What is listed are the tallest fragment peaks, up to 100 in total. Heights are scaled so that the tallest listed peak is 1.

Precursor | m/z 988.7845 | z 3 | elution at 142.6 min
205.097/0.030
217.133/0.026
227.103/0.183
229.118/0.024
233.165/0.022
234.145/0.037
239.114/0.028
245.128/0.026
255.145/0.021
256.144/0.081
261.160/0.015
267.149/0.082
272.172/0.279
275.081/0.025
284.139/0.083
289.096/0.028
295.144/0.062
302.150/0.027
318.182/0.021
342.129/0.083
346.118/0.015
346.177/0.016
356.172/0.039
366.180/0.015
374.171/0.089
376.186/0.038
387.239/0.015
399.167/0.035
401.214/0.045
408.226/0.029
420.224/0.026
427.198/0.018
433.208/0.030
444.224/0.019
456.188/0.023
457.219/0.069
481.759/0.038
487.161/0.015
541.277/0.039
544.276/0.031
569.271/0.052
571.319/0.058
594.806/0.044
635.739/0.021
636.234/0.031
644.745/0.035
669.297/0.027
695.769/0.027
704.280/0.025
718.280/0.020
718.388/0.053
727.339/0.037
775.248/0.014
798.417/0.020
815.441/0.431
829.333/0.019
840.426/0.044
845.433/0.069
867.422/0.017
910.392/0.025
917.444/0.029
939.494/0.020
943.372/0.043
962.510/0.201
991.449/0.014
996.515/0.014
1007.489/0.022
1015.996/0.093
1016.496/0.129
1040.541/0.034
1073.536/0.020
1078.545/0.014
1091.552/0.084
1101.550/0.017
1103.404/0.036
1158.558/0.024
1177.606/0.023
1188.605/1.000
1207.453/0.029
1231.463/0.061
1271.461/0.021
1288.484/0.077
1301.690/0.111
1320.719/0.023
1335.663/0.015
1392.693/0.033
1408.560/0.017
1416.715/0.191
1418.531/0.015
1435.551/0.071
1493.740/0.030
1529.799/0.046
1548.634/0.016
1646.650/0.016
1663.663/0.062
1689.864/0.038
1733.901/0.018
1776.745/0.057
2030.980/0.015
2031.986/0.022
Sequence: AFHTPDC(cam)NC(cam)QGFIDLPEFPFGLEPR
Chance of being right: 99%
Molecular formula: C134H190N34O39S2
Precursor neutral mass: 2963.332 Da
Specificity: one end was not made by the enzyme
Fragment ions: 205.10 = int. GF, 217.13 = int. FP-CO, 227.10 = int. PE, 229.12 = int. ID, 233.17 = int. FI-CO, 239.11 = int. HT, 245.13 = int. FP, 255.15 = y2-NH3, 261.16 = int. FI, 272.17 = y2, 275.08 = int. C(cam)N, 289.10 = int. C(cam)Q, 302.15 = int. PFG, 318.18 = int. GFI, 346.12 = int. C(cam)QG, 356.17 = b3, 374.17 = int. PEF, 376.19 = int. FID, 401.21 = y3, 408.23 = y7²⁺, 433.21 = int. GFID, 457.22 = b4, 481.76 = y8²⁺, 487.16 = int. PDC(cam)N, 544.28 = int. PFGLE, 571.32 = y5, 594.81 = y10²⁺, 635.74 = b11-H2O²⁺, 636.23 = b11-NH3²⁺, 644.75 = b11²⁺, 669.30 = b6, 718.28 = b12²⁺, 718.39 = y6, 775.25 = int. PDC(cam)NC(cam)Q, 798.42 = y7-NH3, 815.44 = y7, 829.33 = b7, 943.37 = b8, 962.51 = y8, 1073.54 = y9-H2O, 1091.55 = y9, 1103.40 = b9, 1188.61 = y10, 1231.46 = b10, 1271.46 = b11-NH3, 1288.48 = b11, 1301.69 = y11, 1416.72 = y12, 1418.53 = b12-NH3, 1435.55 = b12, 1529.80 = y13, 1548.63 = b13, 1646.65 = b14-NH3, 1663.66 = b14, 1733.90 = y15, 1776.75 = b15

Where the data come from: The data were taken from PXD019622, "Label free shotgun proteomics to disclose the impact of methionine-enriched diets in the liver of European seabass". The sample comes from Dicentrarchus labrax. The sample: material: liver; time: 85 days of feeding. Protein digestion was performed with trypsin. Mass spectrometer: Q Exactive.